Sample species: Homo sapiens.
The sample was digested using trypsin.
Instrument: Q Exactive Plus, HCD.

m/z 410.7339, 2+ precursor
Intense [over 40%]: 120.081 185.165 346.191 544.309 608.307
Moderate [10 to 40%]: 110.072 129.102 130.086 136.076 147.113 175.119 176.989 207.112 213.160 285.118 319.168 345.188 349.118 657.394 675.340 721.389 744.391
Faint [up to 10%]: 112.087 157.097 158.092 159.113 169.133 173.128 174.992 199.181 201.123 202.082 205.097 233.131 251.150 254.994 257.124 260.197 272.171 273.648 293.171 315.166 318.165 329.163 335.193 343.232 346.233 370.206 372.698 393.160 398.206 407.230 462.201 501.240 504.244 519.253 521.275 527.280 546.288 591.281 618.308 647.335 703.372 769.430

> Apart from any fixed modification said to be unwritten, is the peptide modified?
Yes, modified as follows: oxidation on M5.

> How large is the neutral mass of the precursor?
In daltons, 819.453, from (m/z − 1.00728) × 2.

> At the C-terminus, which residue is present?
Lysine, symbol K.

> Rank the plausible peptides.
VLSNM[+15.9949]IK, near certain, 99%

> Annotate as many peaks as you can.
mz,ion
185.165,a2
544.309,y5-CH4SO
608.307,y5
129.102,y1-H2O
657.394,y6-CH4SO
349.118,int SNM[+15.9949]
721.389,y6
147.113,y1
213.160,b2
130.086,y1-NH3
260.197,y2
521.275,y4
343.232,y3-CH4SO
462.201,int LSNM[+15.9949]
591.281,y5-NH3
407.230,y3
315.166,int LSN
504.244,y4-NH3

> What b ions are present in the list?
b2.

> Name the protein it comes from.
Ribosome biogenesis protein NSA2 homolog (NSA2, O95478), residues 101 to 107.

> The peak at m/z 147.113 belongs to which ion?
The peak at m/z 147.113 is assigned to y1, which represents the last residue (K), charge 1+.